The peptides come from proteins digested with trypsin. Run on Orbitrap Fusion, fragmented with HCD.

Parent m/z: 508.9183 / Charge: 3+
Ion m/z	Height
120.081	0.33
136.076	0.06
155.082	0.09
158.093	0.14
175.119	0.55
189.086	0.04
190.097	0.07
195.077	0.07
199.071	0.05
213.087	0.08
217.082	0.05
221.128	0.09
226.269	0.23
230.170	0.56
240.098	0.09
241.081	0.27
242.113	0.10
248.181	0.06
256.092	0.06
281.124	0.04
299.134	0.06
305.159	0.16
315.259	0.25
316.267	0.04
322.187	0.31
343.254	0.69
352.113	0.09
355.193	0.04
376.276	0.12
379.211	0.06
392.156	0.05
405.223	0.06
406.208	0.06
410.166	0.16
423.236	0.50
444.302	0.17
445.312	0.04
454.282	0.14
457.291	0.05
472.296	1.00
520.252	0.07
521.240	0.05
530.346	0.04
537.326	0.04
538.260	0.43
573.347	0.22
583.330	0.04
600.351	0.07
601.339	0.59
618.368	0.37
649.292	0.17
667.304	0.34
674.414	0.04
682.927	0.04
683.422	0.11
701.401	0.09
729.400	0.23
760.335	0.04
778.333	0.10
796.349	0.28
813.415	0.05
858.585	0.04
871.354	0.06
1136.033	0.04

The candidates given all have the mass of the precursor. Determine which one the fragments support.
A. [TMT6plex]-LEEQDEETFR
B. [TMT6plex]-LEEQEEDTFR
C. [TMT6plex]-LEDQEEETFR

Best fit: B

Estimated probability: 0.99
Peaks accounted for:
175.119,y1
322.187,y2
423.236,y3
538.260,y4
667.304,y5
796.349,y6
343.254,b1
472.296,b2
601.339,b3
729.400,b4
158.093,y1-NH3
305.159,y2-NH3
405.223,y3-H2O
406.208,y3-NH3
520.252,y4-H2O
521.240,y4-NH3
649.292,y5-H2O
778.333,y6-H2O
454.282,b2-H2O
583.330,b3-H2O
315.259,a1
444.302,a2
573.347,a3
701.401,a4
189.086,int DT-CO
199.071,int DT-H2O
217.082,int DT
120.081,imm F
230.170,intact tag